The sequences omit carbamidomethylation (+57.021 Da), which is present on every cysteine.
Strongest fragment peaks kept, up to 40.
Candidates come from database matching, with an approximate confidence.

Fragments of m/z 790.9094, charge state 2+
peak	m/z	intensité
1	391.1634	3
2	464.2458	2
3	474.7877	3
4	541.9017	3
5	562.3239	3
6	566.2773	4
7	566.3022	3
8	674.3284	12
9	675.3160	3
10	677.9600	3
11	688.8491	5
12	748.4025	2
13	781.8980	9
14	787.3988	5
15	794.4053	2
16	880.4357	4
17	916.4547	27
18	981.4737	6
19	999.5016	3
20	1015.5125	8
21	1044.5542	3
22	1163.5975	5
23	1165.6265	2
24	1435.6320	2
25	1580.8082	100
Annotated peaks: 391.1634 -> internal FNE | 566.3022 -> b4 | 674.3284 -> y5 | 781.8980 -> p-18(2+) | 787.3988 -> y6 | 794.4053 -> b6 | 916.4547 -> y7 | 1015.5125 -> y8 | 1044.5542 -> b8 | 1580.8082 -> p
Ranked matches:
1) FGK[+86.0368]FVEIHFNEK (confidence 0.40)
2) anything else (confidence 0.60)
Precursor neutral mass: 1579.804 Da

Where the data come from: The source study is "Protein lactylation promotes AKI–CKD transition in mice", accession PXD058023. Taxonomy: Mus musculus. Conditions of this sample: material: kidney. Protease used: trypsin. Run on timsTOF Pro. Note that fragments of known charge are reported as if singly charged.